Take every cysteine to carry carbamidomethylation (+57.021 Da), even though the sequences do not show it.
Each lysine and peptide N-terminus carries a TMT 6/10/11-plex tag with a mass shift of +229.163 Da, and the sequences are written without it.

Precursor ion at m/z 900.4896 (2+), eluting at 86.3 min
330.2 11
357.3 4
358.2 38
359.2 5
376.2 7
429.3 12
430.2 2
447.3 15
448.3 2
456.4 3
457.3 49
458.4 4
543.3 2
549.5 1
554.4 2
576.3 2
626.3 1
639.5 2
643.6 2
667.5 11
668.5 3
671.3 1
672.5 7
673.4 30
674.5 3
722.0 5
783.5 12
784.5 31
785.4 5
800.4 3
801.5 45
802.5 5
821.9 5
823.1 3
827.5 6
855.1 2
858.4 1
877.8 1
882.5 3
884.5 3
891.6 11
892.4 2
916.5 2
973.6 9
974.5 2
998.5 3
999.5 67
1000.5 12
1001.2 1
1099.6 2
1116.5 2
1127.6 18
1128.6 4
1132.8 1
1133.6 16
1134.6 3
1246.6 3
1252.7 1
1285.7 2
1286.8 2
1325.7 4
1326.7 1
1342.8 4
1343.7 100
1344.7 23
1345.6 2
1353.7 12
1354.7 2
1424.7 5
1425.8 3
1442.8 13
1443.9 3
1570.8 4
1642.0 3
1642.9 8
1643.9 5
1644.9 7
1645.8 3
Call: QVPICGDQPEAK
Assignment confidence: secure, 99%
Calculated monoisotopic mass: 1798.9653 Da | Bond coverage: 11 of 11 | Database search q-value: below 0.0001 | Protein: Metalloreductase STEAP3 (STEAP3, Q658P3) | Protein positions: 164-175 | Organism: Homo sapiens
Assignments:
mz,ion
330.2,a1
358.2,b1
376.2,y1
429.3,a2 or y2-H2O
447.3,y2
448.3,y2 iso1
457.3,b2
458.4,b2 iso1
554.4,b3
576.3,y3
667.5,b4
668.5,b4 iso1
672.5,y10++
673.4,y4
674.5,y4 iso1
722.0,y11++
783.5,y5-H2O
784.5,y5-NH3
785.4,y5-NH3 iso1
801.5,y5
802.5,y5 iso1
827.5,b5
884.5,b6
891.6,precursor-H2O++
973.6,y7
974.5,y7 iso1
999.5,b7
1000.5,b7 iso1
1116.5,y8-NH3
1127.6,b8
1128.6,b8 iso1
1133.6,y8
1134.6,y8 iso1
1246.6,y9
1343.7,y10
1344.7,y10 iso1
1353.7,b10
1354.7,b10 iso1
1442.8,y11
1443.9,y11 iso1

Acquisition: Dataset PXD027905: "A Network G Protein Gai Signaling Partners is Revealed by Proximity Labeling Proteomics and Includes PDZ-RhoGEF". The sample analysed here came from Homo sapiens. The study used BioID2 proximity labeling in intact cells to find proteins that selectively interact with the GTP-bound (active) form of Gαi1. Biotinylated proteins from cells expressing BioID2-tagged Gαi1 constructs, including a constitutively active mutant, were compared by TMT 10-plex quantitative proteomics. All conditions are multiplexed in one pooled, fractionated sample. The digesting enzyme was trypsin. These are CID spectra acquired on Orbitrap Fusion. Fragments were measured at unit resolution, so match them within 0.5 m/z.